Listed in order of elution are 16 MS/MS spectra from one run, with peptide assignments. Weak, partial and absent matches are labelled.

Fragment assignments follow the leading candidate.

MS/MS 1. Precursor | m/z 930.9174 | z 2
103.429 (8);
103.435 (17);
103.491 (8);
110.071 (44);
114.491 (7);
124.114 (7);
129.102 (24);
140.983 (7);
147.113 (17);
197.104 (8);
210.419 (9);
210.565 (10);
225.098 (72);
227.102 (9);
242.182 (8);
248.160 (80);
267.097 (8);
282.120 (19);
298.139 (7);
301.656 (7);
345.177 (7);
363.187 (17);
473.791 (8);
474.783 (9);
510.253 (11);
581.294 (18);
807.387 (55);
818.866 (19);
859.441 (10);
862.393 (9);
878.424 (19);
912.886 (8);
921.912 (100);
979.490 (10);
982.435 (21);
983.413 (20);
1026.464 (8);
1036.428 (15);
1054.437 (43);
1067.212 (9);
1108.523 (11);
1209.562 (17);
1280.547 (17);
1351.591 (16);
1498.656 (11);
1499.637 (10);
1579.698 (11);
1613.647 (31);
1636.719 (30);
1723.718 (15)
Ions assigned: {"110.071": "immonium H", "129.102": "y1-H2O", "147.113": "y1", "197.104": "a2", "225.098": "b2", "227.102": "internal PE", "248.160": "y2", "282.120": "b3", "298.139": "internal APE", "345.177": "y3-H2O", "363.187": "y3", "510.253": "y4", "581.294": "y5", "807.387": "y7", "818.866": "y16++", "862.393": "y17++", "878.424": "y8", "921.912": "precursor-H2O++", "979.490": "y9", "983.413": "b10", "1036.428": "b11-H2O", "1054.437": "b11", "1108.523": "y10", "1209.562": "y11", "1280.547": "b13", "1351.591": "b14", "1498.656": "b15", "1579.698": "y15", "1613.647": "b16", "1636.719": "y16"}
Best match: HSGPSGETETAPEAFDTK
Conf.: almost certain
Explained intensity: 80%
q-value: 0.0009
Organism: Marchantia polymorpha
Observed mass: 1859.820 Da
Termini: one end was not made by the enzyme
Residues the ladder does not order: P4-E7, P12-E13

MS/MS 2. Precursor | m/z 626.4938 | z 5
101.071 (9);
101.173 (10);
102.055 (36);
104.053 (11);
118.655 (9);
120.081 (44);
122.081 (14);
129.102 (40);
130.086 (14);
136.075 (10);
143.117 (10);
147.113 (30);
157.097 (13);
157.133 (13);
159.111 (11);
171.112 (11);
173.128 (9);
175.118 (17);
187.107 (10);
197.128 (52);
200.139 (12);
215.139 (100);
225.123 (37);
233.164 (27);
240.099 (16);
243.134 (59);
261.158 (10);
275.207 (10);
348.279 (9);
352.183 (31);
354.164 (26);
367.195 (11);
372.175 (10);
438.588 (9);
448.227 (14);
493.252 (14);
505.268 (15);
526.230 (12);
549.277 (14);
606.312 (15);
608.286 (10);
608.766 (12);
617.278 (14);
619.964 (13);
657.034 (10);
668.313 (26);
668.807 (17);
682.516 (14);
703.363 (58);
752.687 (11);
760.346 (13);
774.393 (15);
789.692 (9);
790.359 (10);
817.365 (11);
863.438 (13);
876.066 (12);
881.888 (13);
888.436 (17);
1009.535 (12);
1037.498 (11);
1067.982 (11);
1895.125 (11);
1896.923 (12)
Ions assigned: {"101.071": "immonium Q", "102.055": "a1", "129.102": "y1-H2O", "130.086": "y1-NH3", "147.113": "y1", "215.139": "a2", "225.123": "b2-H2O", "243.134": "b2", "275.207": "y2", "352.183": "y6++", "354.164": "b3-H2O", "372.175": "b3", "606.312": "y5", "703.363": "y6", "752.687": "y21+++", "774.393": "y7", "888.436": "y8"}
Best match: ELELEQEQEEHGASKGEESVNAPSDEKK isolated at M+2
Conf.: highly likely
Explained intensity: 44%
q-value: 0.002
Observed mass: 3127.433 Da (M+2 peak)
Residues the ladder does not order: E1-L2, L4-E7, Q8-V20, S24-E26

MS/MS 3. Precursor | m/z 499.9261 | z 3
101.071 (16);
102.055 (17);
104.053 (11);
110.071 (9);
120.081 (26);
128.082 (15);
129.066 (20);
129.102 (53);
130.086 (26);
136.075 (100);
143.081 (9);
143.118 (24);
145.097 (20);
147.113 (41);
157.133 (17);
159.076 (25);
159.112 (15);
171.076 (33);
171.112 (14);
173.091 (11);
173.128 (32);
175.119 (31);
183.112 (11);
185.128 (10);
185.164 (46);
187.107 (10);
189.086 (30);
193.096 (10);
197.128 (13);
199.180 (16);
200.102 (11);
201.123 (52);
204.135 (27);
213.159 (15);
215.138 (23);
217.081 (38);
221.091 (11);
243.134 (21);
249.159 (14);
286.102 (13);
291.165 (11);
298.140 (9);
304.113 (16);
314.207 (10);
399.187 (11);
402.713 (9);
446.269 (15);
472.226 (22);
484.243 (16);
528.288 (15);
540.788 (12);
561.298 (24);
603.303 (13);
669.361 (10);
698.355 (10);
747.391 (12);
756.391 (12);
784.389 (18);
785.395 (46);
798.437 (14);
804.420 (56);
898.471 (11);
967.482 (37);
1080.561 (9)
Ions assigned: {"129.102": "y1-H2O", "130.086": "y1-NH3", "136.075": "immonium Y", "147.113": "y1", "189.086": "a2", "217.081": "b2", "286.102": "b3-H2O", "304.113": "b3", "314.207": "internal SLL", "399.187": "b4-H2O", "402.713": "y8++", "446.269": "y4", "484.243": "y9++", "540.788": "y10++", "561.298": "y5", "698.355": "y13++", "747.391": "y7", "804.420": "y8", "967.482": "y9", "1080.561": "y10"}
Best match: TDSLLYGSVDNGKK isolated at M+1
Conf.: almost certain
Explained intensity: 40%
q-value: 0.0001
Organism: Marchantia polymorpha
Observed mass: 1496.756 Da (M+1 peak)
Residues the ladder does not order: S8-V9, N11-K13

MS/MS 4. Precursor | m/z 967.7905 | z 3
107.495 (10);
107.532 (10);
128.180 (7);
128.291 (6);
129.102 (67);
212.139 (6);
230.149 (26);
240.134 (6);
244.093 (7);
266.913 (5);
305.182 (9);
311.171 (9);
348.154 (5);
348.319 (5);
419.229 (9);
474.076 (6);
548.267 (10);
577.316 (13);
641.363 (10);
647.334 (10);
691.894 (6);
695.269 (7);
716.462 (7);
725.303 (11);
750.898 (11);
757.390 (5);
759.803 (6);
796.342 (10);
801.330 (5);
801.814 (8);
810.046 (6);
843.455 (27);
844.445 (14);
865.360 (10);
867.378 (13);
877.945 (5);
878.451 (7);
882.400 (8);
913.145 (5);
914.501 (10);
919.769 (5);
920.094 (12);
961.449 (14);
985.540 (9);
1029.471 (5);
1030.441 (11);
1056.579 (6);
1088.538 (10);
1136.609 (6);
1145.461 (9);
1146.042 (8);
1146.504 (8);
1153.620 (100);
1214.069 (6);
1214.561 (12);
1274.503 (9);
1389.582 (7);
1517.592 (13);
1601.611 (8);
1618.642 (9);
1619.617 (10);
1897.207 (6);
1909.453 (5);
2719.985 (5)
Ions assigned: {"129.102": "y1-H2O", "230.149": "y2-H2O", "240.134": "internal PAA", "244.093": "internal EN", "305.182": "y3", "311.171": "internal PAAA", "419.229": "y4", "548.267": "y5", "577.316": "y12++", "641.363": "y13++", "647.334": "y6", "691.894": "y14++", "725.303": "b7", "796.342": "b8", "843.455": "y8", "865.360": "b16-NH3++", "867.378": "b9", "877.945": "y17++", "878.451": "y17++ 13C", "914.501": "y9", "919.769": "y26+++", "961.449": "precursor-NH3+++", "985.540": "y10", "1030.441": "b10", "1056.579": "y11", "1136.609": "y12-NH3", "1145.461": "b11", "1153.620": "y12", "1214.069": "y23++", "1214.561": "y23++ 13C", "1274.503": "b12", "1517.592": "b14", "1601.611": "b15-NH3", "1618.642": "b15"}
Best match: AALGC(+57.02)HDAAYDENETKPAAAPVVENGTK isolated at M+2
Conf.: highly likely
Other candidates: AALGC(+57.02)HDAAYDEN(+0.98)ETKPAAAPVVENGTK isolated at M+1 [less likely]
The 1 Da shift has two readings: isotope or deamidation.
Explained intensity: 69%
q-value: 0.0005
Observed mass: 2900.350 Da (M+2 peak)
Residues the ladder does not order: L3-C5, H6-D7, N13-E14, P21-V22, G26-K28

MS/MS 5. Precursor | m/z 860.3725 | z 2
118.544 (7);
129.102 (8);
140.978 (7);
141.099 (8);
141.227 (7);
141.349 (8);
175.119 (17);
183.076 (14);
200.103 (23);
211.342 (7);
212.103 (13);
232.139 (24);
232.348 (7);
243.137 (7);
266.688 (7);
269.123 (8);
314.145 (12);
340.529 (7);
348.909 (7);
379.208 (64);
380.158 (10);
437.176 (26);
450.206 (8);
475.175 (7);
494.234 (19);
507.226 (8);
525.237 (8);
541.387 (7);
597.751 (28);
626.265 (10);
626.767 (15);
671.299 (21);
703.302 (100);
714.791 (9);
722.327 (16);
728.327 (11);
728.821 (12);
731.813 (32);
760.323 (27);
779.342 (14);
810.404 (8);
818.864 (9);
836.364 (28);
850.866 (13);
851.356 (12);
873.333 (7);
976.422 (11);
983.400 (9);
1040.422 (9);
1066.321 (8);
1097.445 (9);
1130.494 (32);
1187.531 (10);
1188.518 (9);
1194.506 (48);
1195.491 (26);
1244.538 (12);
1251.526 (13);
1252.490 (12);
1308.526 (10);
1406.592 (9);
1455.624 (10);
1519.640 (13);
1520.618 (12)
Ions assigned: {"175.119": "y1", "183.076": "b2-NH3", "200.103": "b2", "212.103": "internal GGP", "232.139": "y2", "269.123": "internal GGPG", "314.145": "b4", "379.208": "y3", "450.206": "b6-H2O", "494.234": "y4", "507.226": "b7-H2O", "525.237": "b7", "597.751": "y12++", "626.265": "y13++", "626.767": "y13++ 13C", "671.299": "y15-CH4SO++", "703.302": "y15++", "722.327": "y6", "728.327": "y17-CH4SO++", "731.813": "y16++", "760.323": "y17++", "779.342": "y7", "836.364": "y8", "850.866": "precursor-H2O++", "851.356": "precursor-NH3++", "976.422": "y10-CH4SO", "983.400": "y9", "1040.422": "y10", "1097.445": "y11", "1130.494": "y12-CH4SO", "1194.506": "y12", "1244.538": "y14-CH4SO", "1251.526": "y13", "1519.640": "y17"}
Best match: AQGGPGGPGGM(+15.99)GGPMDFGR isolated at M+1
Conf.: almost certain
Explained intensity: 71%
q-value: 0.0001
Organism: Marchantia polymorpha
Observed mass: 1718.730 Da (M+1 peak)
Residues the ladder does not order: A1-Q2, P5-G6, P14-M15

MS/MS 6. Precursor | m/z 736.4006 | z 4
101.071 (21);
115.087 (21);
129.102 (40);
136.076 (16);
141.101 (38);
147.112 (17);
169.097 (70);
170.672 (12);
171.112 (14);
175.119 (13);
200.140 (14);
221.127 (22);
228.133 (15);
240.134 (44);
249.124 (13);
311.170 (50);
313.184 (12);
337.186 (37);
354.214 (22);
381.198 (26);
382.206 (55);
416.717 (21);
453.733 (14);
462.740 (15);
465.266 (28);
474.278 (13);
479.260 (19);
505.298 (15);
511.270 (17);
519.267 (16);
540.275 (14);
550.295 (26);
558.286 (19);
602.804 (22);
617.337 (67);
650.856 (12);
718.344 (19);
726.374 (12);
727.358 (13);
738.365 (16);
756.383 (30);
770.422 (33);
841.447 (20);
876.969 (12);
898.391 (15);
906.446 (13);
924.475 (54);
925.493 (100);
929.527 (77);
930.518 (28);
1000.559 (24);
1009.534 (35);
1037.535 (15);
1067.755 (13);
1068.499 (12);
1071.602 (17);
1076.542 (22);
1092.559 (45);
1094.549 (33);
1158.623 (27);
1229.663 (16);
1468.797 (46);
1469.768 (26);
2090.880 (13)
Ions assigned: {"129.102": "y1-H2O", "141.101": "internal PA-CO", "147.112": "y1", "169.097": "internal PA", "200.140": "b2", "240.134": "internal APA", "311.170": "b3-H2O", "337.186": "internal PAPA", "382.206": "b4-H2O", "453.733": "b10-H2O++", "462.740": "b10++", "465.266": "y8++", "479.260": "internal PAPAAA", "505.298": "y4", "511.270": "b11++", "540.275": "b6-H2O", "558.286": "b6", "617.337": "y20+++", "650.856": "y13++", "726.374": "y15-NH3++", "738.365": "b8-H2O", "756.383": "b8", "770.422": "y16++", "841.447": "y18++", "876.969": "y19++", "906.446": "b10-H2O", "924.475": "b10", "925.493": "y20++", "929.527": "y8", "1000.559": "y9", "1009.534": "y22++", "1071.602": "y10", "1092.559": "b12", "1158.623": "y11", "1229.663": "y12", "1468.797": "y15"}
Best match: AKEAASPTPAPAPAAAAPAAASAAPVVEKETK isolated at M+1
Conf.: almost certain
Explained intensity: 69%
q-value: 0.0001
Organism: Marchantia polymorpha
Observed mass: 2941.573 Da (M+1 peak)
Residues the ladder does not order: A1-K2, E3-S6, P7-T8, P9-A10, P18-A19, P25-E28, K29-T31

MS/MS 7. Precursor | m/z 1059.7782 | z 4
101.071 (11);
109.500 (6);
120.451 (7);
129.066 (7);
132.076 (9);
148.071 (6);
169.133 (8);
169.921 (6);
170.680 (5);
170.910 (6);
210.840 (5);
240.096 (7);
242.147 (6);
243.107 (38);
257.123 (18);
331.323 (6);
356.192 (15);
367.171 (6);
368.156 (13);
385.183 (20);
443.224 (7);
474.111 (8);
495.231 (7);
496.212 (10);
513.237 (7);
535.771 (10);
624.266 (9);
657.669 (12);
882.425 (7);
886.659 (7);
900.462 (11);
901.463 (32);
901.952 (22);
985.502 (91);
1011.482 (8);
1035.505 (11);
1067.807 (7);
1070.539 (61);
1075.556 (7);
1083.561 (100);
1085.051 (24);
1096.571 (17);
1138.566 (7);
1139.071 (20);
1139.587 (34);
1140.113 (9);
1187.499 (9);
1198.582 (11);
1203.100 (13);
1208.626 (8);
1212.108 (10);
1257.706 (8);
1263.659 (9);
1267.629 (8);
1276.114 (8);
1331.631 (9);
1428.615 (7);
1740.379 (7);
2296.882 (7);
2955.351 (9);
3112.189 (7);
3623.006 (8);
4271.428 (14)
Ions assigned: {"101.071": "immonium Q", "242.147": "internal QI", "243.107": "b2", "257.123": "internal QQ", "356.192": "b3", "385.183": "internal QQQ", "443.224": "b4", "513.237": "internal QQQQ", "535.771": "y9++", "901.463": "y15++", "985.502": "y17++", "1070.539": "y9", "1083.561": "y19++", "1139.071": "y20-NH3++", "1198.582": "y10", "1203.100": "y21-NH3++"}
Best match: NQISGSTDQQQLQQQQQQPVPAPQQLHQPPSVMQQQR isolated at M+2
Conf.: about even
Observed mass: 4235.084 Da (M+2 peak)

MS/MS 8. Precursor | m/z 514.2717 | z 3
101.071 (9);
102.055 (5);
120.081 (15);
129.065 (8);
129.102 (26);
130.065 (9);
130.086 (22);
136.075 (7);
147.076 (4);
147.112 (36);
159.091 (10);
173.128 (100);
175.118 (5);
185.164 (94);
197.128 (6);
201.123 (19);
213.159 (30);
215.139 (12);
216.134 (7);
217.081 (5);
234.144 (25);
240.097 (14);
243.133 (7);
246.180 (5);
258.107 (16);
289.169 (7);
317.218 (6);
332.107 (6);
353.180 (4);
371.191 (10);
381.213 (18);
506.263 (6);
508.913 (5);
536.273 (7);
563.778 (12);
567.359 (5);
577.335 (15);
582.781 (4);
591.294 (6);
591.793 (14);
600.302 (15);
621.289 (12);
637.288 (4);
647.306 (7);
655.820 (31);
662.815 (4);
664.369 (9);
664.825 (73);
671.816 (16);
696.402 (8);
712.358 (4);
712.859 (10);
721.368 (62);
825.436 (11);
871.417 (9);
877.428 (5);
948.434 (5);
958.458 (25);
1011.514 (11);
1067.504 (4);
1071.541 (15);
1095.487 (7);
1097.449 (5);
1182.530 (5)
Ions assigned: -
Best match: unidentified
Observed mass: 1539.793 Da

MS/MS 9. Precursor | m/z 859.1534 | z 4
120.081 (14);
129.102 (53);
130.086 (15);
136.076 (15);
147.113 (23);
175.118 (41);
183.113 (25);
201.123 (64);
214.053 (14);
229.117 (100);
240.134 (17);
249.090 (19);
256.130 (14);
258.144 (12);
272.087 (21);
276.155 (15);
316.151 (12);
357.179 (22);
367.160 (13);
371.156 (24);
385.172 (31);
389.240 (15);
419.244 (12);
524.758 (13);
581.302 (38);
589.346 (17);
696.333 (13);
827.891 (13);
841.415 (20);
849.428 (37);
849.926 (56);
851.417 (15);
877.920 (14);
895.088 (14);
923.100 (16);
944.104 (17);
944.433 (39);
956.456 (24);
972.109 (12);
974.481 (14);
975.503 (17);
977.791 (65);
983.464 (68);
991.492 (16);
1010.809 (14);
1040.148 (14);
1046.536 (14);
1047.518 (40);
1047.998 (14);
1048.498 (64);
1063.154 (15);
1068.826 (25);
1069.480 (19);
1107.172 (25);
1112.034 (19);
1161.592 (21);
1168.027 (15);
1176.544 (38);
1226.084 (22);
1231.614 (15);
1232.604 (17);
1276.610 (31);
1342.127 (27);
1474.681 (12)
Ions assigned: {"129.102": "y1-H2O", "130.086": "y1-NH3", "136.076": "immonium Y", "147.113": "y1", "201.123": "a2", "229.117": "b2", "249.090": "internal TM(+15.99)", "258.144": "y2-H2O", "276.155": "y2", "316.151": "b3", "385.172": "b4-H2O", "389.240": "y3", "524.758": "y9++", "581.302": "y10++", "827.891": "y14++", "851.417": "y22+++", "895.088": "y23+++", "944.104": "y24+++", "944.433": "y24+++ 13C", "977.791": "y25+++", "983.464": "y17++", "991.492": "y8", "1010.809": "y26+++", "1047.518": "y18++", "1048.498": "y9", "1068.826": "y28+++", "1107.172": "y29+++", "1112.034": "y19++", "1161.592": "y10", "1168.027": "y20-NH3++", "1176.544": "y20++", "1226.084": "y21++", "1276.610": "y11", "1342.127": "y23++"}
Best match: IDSSVTM(+15.99)MTVEEKPDVTYNDIGGC(+57.02)KEQIEK isolated at M+1
Conf.: more likely than not
Other candidates: IDSSVTMM(+15.99)TVEEKPDVTYNDIGGC(+57.02)KEQIEK isolated at M+1 [less likely]
Too few site-determining ions to place the modification firmly.
Organism: Marchantia polymorpha
Observed mass: 3432.584 Da (M+1 peak)

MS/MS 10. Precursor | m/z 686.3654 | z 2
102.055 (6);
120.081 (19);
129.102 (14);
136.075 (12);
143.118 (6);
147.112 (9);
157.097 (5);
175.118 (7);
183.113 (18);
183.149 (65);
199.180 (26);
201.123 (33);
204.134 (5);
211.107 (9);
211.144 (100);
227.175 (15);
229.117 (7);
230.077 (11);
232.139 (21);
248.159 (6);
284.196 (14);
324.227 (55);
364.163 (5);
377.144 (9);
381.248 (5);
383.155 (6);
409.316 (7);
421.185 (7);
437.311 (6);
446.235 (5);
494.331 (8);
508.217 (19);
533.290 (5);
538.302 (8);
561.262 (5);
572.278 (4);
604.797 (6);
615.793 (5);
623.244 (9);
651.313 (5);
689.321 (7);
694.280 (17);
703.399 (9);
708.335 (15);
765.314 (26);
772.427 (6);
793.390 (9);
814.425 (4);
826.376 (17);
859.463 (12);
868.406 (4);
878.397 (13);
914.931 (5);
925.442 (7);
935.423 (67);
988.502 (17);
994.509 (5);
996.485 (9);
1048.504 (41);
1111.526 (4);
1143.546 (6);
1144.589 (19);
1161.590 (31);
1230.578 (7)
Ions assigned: {"129.102": "y1-H2O", "147.112": "y1", "183.149": "a2", "199.180": "internal II-CO", "204.134": "y2", "211.144": "b2", "227.175": "internal II", "284.196": "internal IIG", "324.227": "b3", "364.163": "y3", "409.316": "a4", "421.185": "y4", "437.311": "b4", "494.331": "b5", "508.217": "y5", "623.244": "y6", "694.280": "y7", "765.314": "y8", "878.397": "y9", "935.423": "y10", "1048.504": "y11", "1161.590": "y12"}
Best match: PIIIGLAADSGC(+57.02)GK
Conf.: almost certain
Explained intensity: 59%
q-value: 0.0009
Organism: Marchantia polymorpha
Observed mass: 1370.716 Da
Residues the ladder does not order: P1-I2

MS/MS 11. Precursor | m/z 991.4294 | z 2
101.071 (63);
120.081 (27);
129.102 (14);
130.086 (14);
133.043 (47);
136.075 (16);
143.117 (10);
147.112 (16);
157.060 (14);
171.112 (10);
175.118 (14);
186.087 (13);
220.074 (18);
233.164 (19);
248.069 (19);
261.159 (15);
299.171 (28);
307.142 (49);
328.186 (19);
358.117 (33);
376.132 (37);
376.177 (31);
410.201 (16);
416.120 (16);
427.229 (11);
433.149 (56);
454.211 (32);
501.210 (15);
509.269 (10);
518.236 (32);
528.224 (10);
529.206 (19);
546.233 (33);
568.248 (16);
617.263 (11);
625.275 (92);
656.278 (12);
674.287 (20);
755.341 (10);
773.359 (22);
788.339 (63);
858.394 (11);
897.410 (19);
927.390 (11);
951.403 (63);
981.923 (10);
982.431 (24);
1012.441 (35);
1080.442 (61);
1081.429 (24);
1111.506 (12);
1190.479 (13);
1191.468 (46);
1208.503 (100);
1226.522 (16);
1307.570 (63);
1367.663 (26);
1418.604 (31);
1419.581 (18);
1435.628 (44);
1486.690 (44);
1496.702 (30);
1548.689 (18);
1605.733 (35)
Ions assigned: {"101.071": "immonium Q", "120.081": "immonium F", "129.102": "y1-H2O", "130.086": "y1-NH3", "133.043": "a1", "136.075": "immonium Y", "143.117": "internal GL-CO", "147.112": "y1", "171.112": "internal GL", "186.087": "internal QG", "220.074": "a2", "248.069": "b2", "299.171": "internal QGL", "307.142": "y2", "358.117": "b3-H2O", "416.120": "b4-NH3", "427.229": "internal QGLQ", "433.149": "b4", "454.211": "y3", "518.236": "a5", "528.224": "b5-H2O", "529.206": "b5-NH3", "546.233": "b5", "568.248": "y4", "625.275": "y5", "656.278": "b6-H2O", "674.287": "b6", "755.341": "b7-H2O", "773.359": "b7", "788.339": "y6", "858.394": "y14-H2O++", "951.403": "y7", "981.923": "precursor-H2O++", "982.431": "precursor-H2O++ 13C", "1012.441": "b9-H2O", "1080.442": "y8", "1191.468": "y9-NH3", "1208.503": "y9", "1307.570": "y10", "1418.604": "y11-NH3", "1435.628": "y11", "1605.733": "y13"}
Best match: C(+57.02)SQGLQVQEYYGNFC(+57.02)K isolated at M+1
Conf.: almost certain
Explained intensity: 76%
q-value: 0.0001
Observed mass: 1980.844 Da (M+1 peak)
Residues the ladder does not order: C1-S2

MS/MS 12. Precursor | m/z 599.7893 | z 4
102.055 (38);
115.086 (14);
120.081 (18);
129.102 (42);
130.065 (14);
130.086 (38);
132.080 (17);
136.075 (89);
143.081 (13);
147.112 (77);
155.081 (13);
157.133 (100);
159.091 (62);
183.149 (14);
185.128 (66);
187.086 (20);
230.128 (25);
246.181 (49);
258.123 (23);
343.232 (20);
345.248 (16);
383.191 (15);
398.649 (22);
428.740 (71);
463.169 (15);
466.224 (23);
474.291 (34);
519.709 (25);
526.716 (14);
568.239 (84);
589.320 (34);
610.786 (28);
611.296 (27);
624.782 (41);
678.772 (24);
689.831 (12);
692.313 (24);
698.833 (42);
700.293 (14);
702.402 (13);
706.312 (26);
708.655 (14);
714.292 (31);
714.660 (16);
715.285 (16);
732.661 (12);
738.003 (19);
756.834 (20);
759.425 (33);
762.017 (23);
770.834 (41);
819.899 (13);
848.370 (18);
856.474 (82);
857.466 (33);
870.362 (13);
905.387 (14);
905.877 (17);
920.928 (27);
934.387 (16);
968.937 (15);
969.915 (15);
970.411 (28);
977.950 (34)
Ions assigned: -
Best match: unidentified
Observed mass: 2395.128 Da

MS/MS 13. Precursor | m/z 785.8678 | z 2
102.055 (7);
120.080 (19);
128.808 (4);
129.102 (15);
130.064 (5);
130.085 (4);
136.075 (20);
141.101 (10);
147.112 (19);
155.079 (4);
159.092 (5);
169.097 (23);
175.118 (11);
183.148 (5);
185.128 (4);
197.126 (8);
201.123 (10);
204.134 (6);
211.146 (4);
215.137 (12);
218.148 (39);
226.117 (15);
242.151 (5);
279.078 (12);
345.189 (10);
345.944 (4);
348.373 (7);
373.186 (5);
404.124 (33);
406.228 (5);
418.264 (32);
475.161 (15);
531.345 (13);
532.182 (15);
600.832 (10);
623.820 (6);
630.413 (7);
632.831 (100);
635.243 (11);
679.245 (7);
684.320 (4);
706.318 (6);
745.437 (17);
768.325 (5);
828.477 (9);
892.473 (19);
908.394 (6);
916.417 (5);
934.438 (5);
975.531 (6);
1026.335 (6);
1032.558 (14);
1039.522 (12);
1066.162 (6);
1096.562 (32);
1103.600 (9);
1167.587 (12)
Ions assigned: {"120.080": "immonium F", "129.102": "y1-H2O", "130.085": "y1-NH3", "136.075": "immonium Y", "141.101": "internal PA-CO", "147.112": "y1", "169.097": "internal PA", "185.128": "internal IA", "201.123": "y2-NH3", "218.148": "y2", "226.117": "internal PAG", "279.078": "a2", "373.186": "internal PAGF", "404.124": "b3", "418.264": "y4", "475.161": "b4", "531.345": "y5", "532.182": "b5", "600.832": "y12-CH4SO++", "623.820": "y12-H2O++", "630.413": "y6", "632.831": "y12++", "635.243": "internal PAGFM(+15.99)D", "679.245": "b6", "745.437": "y7", "828.477": "y8-CH4SO", "892.473": "y8", "1032.558": "y10-CH4SO", "1096.562": "y10", "1103.600": "y11-CH4SO", "1167.587": "y11"}
Best match: C(+39.99)YPAGFM(+15.99)DVISIAK
Conf.: more likely than not
Observed mass: 1569.721 Da

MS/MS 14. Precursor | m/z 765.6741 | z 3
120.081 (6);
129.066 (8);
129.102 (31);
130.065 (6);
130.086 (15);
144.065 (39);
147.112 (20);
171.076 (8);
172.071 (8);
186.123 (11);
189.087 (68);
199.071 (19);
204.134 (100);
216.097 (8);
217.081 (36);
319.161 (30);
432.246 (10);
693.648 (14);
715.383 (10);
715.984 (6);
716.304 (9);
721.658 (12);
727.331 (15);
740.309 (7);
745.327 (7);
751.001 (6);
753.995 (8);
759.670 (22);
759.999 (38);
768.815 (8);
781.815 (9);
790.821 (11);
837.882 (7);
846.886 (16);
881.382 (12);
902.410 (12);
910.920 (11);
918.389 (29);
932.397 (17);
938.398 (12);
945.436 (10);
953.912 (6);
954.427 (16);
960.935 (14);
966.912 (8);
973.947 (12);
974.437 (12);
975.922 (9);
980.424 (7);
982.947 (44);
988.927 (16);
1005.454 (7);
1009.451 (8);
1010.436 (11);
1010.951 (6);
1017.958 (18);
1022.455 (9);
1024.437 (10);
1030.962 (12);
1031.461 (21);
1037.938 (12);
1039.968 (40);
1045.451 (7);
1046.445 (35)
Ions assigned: -
Best match: none found
Observed mass: 2294.000 Da

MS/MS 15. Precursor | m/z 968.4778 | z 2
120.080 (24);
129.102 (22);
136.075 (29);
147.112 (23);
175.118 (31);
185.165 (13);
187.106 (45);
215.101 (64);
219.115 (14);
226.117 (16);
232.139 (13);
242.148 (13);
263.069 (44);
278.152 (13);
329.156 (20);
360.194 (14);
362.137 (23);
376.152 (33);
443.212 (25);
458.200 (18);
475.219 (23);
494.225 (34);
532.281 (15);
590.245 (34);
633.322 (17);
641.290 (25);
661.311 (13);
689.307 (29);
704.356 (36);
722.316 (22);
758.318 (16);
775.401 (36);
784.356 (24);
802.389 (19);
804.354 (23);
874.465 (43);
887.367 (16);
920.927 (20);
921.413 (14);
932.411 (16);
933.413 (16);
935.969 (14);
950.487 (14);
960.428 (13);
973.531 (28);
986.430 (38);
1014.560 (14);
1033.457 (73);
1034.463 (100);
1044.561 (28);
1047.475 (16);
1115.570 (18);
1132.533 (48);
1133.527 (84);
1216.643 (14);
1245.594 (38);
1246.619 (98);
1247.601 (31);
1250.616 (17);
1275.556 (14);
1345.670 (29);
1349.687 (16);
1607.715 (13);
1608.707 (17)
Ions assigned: {"120.080": "immonium F", "129.102": "y1-H2O", "136.075": "immonium Y", "147.112": "y1", "187.106": "a2", "215.101": "b2", "278.152": "y2", "360.194": "internal M(+15.99)VL", "362.137": "internal DM(+15.99)V", "376.152": "internal LDM(+15.99)", "443.212": "b4", "475.219": "internal VLDM(+15.99)", "494.225": "y4", "590.245": "b5", "641.290": "y5", "689.307": "b6", "802.389": "b7", "804.354": "y6", "932.411": "y7", "933.413": "y7 13C", "1033.457": "y8", "1034.463": "y8 13C", "1132.533": "y9", "1133.527": "y9 13C"}
Best match: DVLDM(+15.99)VLVTQYFDTMK isolated at M+2
Conf.: highly likely
Explained intensity: 48%
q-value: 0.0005
Organism: Marchantia polymorpha
Observed mass: 1934.941 Da (M+2 peak)
Residues the ladder does not order: D1-V2, L3-D4, D13-T14

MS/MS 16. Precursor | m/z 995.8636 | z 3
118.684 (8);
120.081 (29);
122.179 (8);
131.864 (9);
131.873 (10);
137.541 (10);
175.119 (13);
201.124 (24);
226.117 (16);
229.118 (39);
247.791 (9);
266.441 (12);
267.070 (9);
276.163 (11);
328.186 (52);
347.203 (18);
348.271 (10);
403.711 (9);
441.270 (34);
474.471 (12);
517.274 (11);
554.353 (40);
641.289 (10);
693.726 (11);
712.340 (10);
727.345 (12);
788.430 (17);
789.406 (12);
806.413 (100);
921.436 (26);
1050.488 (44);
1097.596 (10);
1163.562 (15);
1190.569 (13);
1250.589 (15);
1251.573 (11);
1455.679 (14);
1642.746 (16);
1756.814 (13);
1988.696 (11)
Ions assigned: {"120.081": "immonium F", "175.119": "y1", "201.124": "a2", "229.118": "b2", "276.163": "y2", "328.186": "b3", "347.203": "y3", "403.711": "y7++", "441.270": "b4", "554.353": "b5", "806.413": "y7", "921.436": "y8", "1050.488": "y9", "1163.562": "y10", "1250.589": "y11", "1642.746": "y15"}
Best match: DLVLLLFETALITSGFSLEDPNTFATR isolated at M+2
Conf.: almost certain
Explained intensity: 64%
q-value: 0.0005
Observed mass: 2984.569 Da (M+2 peak)
Residues the ladder does not order: D1-L2, L6-I12, T13-F16, P21-F24

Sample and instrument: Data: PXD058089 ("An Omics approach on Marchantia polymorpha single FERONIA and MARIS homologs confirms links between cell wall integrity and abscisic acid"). The sample comes from Marchantia polymorpha. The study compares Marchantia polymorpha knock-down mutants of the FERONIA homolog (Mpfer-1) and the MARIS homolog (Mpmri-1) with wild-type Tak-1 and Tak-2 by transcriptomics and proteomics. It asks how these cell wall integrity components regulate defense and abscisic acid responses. The sample: run type: fraction series; material: thallus with rhizoids; pooled conditions: Tak-1, Tak-2, Mpfer-1, Mpmri-1; extract: strong cation exchange fractionation; fraction: SCX fraction 6. Enzyme used for proteolysis: trypsin. The spectra come from Q Exactive Plus, and fragmentation was by HCD.